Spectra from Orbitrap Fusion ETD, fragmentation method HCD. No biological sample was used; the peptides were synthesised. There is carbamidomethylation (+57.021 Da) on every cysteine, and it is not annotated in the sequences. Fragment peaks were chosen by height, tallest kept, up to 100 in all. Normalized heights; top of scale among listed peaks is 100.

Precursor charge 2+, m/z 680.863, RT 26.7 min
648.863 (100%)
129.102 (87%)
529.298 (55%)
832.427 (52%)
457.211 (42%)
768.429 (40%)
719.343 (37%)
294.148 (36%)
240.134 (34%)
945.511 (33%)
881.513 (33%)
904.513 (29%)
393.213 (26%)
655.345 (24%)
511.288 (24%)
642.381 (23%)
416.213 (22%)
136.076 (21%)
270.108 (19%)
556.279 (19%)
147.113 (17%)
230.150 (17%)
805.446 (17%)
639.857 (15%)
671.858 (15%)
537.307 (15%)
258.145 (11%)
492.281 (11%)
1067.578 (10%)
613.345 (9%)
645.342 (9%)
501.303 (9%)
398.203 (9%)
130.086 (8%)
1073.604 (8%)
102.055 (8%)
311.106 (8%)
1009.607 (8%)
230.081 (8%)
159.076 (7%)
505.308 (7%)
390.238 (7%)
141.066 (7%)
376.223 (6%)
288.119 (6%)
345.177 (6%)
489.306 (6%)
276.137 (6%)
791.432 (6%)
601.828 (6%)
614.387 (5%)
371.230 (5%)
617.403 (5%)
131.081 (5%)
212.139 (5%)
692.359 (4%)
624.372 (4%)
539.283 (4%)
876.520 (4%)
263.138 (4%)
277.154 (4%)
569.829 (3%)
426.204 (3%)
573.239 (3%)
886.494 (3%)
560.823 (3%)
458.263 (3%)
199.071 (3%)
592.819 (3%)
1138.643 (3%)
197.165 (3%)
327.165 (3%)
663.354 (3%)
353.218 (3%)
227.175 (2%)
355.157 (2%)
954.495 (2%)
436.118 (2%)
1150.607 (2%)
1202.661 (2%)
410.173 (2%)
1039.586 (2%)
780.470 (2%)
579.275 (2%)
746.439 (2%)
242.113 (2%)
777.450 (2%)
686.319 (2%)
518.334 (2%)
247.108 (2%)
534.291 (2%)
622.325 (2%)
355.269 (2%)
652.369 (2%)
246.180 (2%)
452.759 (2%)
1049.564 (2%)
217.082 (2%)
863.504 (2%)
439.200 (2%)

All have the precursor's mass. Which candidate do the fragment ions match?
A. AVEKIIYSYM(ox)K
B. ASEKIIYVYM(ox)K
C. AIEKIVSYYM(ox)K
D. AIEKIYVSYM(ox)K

Option: B; peptide: ASEKIIYVYM(ox)K. Looking at matched b and y ions, we get 8 for A, 21 for B, 9 for C and 8 for D.

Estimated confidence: confident, 99%
Ions assigned:
147.11  y1
294.15  y2
457.21  y3
556.28  y4
719.34  y5
832.43  y6
945.51  y7
1073.60  y8
537.31  y8 2+
601.83  y9 2+
645.34  y10 2+
159.08  b2
288.12  b3
416.21  b4
529.30  b5
642.38  b6
805.45  b7
904.51  b8
452.76  b8 2+
1067.58  b9
534.29  b9 2+
129.10  y1-H2O
130.09  y1-NH3
230.15  y2-CH4SO
276.14  y2-H2O
393.21  y3-CH4SO
439.20  y3-H2O
492.28  y4-CH4SO
655.35  y5-CH4SO
768.43  y6-CH4SO
881.51  y7-CH4SO
1009.61  y8-CH4SO
505.31  y8-CH4SO 2+
1138.64  y9-CH4SO
569.83  y9-CH4SO 2+
592.82  y9-H2O 2+
613.35  y10-CH4SO 2+
141.07  b2-H2O
270.11  b3-H2O
398.20  b4-H2O
511.29  b5-H2O
624.37  b6-H2O
1049.56  b9-H2O
1150.61  b10-CH4SO
131.08  a2
501.30  a5
614.39  a6
777.45  a7
876.52  a8
1039.59  a9
648.86  precursor-CH4SO 2+
671.86  precursor-H2O 2+
199.07  int. SE-H2O
217.08  int. SE
227.18  int. II
240.13  int. EK-H2O
258.15  int. EK
263.14  int. YV
277.15  int. IY
311.11  int. YM(ox)
327.17  int. SEK-H2O
345.18  int. SEK
353.22  int. EKI-H2O
355.27  int. KII
371.23  int. EKI
376.22  int. IYV
390.24  int. IIY
410.17  int. VYM(ox)
426.20  int. YVY
458.26  int. SEKI
489.31  int. IIYV
518.33  int. KIIY
539.28  int. IYVY
573.24  int. YVYM(ox)
102.06  immonium E
136.08  immonium Y